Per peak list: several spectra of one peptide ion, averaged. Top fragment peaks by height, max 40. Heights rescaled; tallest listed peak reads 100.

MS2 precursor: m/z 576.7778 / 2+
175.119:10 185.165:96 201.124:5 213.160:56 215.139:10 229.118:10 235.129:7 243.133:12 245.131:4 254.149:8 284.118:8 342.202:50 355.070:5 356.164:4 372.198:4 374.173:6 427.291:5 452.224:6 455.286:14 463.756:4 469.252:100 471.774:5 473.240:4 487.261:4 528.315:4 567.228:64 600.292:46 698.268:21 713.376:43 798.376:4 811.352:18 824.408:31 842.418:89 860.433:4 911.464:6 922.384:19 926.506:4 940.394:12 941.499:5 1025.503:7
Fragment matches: 469.252: y(4)-H3PO4 | 185.165: a(2) | 842.418: y(7)-H3PO4 | 567.228: y(4) | 213.160: b(2) | 342.202: b(3) | 600.292: y(5)-H3PO4 | 713.376: y(6)-H3PO4 | 698.268: y(5) | 922.384: y(7)-H2O | 811.352: y(6) | 455.286: b(4) | 940.394: y(7) | 243.133: internal-EL | 175.119: y(1) | 215.139: internal-EL-CO | 229.118: internal-VE | 284.118: y(4) 2+ | 235.129: y(4)-H3PO4 2+ | 374.173: internal-ELM | 427.291: a(4) | 201.124: internal-VE-CO | 473.240: internal-VELM | 356.164: internal-ELM-H2O | 245.131: internal-LM | 372.198: y(3)-H3PO4
Call: LVELMPQS[Phospho]R 99%
Modifications: phosphorylation on S8; Elemental formula: C46H82N13O17PS; Cleavages seen: 5 of 8; Protein: High-affinity zinc uptake system protein ZnuA (znuA, P39172); Species: Escherichia coli

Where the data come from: Derived from Escherichia coli. Method used for fragmentation: HCD.